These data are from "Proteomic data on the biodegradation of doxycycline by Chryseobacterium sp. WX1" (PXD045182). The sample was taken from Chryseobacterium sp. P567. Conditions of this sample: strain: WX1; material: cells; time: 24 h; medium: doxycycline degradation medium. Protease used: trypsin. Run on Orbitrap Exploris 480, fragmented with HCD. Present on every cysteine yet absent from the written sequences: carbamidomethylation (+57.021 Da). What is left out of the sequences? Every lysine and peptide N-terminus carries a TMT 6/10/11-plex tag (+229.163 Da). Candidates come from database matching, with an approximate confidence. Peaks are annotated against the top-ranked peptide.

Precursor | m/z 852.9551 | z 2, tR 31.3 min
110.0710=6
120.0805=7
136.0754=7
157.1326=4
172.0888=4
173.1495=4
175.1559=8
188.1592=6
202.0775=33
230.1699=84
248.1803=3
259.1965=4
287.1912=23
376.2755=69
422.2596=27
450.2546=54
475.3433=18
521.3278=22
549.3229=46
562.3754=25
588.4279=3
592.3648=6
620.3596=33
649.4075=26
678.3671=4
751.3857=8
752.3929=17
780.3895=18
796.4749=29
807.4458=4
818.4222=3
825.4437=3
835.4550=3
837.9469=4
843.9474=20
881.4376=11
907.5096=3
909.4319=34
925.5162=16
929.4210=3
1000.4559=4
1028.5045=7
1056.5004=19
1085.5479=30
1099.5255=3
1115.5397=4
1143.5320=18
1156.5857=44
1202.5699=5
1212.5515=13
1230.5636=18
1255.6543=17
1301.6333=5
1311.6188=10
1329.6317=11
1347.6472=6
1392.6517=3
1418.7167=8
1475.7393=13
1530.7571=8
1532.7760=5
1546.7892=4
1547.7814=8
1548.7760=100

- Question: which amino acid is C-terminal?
  Lysine, i.e. K.

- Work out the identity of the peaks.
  {"y1 +K": 376.2755, "y2 +V": 475.3433, "y3 +S": 562.3754, "y4 +S": 649.4075, "y5 +F": 796.4749, "y6 +E": 925.5162, "y7 +C": 1085.5479, "y8 +A": 1156.5857, "y9 +V": 1255.6543, "y10 +Y": 1418.7167, "b1 +G": 287.1912, "b2 +Y": 450.2546, "b3 +V": 549.3229, "b4 +A": 620.3596, "b5 +C": 780.3895, "b6 +E": 909.4319, "b7 +F": 1056.5004, "b8 +S": 1143.5320, "b9 +S": 1230.5636, "b10 +V": 1329.6317, "y6-H2O": 907.5096, "b9-H2O": 1212.5515, "b10-H2O": 1311.6188, "a1": 259.1965, "a2": 422.2596, "a3": 521.3278, "a4": 592.3648, "a5": 752.3929, "a6": 881.4376, "a7": 1028.5045, "a8": 1115.5397, "a9": 1202.5699, "a10": 1301.6333, "p-H2O++": 843.9474, "imm F": 120.0805, "imm Y": 136.0754, "tag ion": 230.1699}

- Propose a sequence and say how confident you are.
    GYVACEFSSVK [very strong, 99%]

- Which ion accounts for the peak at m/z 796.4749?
  The signal at m/z 796.4749 corresponds to y5, namely the last 5 residues (FSSVK), charge 1+.

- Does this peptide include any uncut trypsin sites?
  Zero missed sites.

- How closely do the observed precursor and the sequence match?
  The theoretical value, m/z 852.9552, yields a relative error of -0.1 ppm.

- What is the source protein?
  Siderophore-interacting protein (EG352_00065, A0AAD1DY80, Chryseobacterium indologenes), residues 216 to 226 (other genes whose proteins hold it: 1).